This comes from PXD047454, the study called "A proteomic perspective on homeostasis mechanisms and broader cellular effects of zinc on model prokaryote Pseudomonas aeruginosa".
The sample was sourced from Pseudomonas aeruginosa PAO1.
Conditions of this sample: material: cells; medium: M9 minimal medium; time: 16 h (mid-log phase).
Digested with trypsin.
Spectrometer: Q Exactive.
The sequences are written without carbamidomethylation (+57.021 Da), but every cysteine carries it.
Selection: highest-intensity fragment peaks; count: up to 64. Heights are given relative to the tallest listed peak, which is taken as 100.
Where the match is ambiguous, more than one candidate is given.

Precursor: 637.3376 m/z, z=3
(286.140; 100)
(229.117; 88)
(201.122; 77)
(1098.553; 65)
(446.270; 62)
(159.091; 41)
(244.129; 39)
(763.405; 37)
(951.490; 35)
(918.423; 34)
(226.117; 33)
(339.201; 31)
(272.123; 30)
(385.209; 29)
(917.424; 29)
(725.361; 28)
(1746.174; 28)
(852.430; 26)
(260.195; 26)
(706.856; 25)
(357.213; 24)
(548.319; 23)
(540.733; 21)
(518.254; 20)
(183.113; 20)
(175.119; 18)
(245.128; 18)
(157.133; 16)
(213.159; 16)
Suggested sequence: LDGVLADKFVQYDWLK
Confidence: firm
Modifications: none | Chemical formula: C91H136N20O25 | Matched intensity: 69% | Bond coverage: 9 of 15 | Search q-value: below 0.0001 | Protein's organism: Pseudomonas aeruginosa | Precursor neutral mass: 1908.991 Da
Fragment ions:
(286.140; 100) <b3>
(229.117; 88) <b2>
(201.122; 77) <a2>
(1098.553; 65) <y8>
(446.270; 62) <y3>
(159.091; 41) <Imm-W>
(244.129; 39) <internal DK>
(763.405; 37) <y12^2+>
(951.490; 35) <y7>
(918.423; 34) <?>
(226.117; 33) <?>
(339.201; 31) <?>
(272.123; 30) <internal DGV>
(385.209; 29) <b4>
(917.424; 29) <?>
(725.361; 28) <?>
(1746.174; 28) <?>
(852.430; 26) <y6>
(260.195; 26) <y2>
(706.856; 25) <y11^2+>
(357.213; 24) <a4>
(548.319; 23) <?>
(540.733; 21) <?>
(518.254; 20) <?>
(183.113; 20) <?>
(175.119; 18) <?>
(245.128; 18) <?>
(157.133; 16) <?>
(213.159; 16) <internal VL>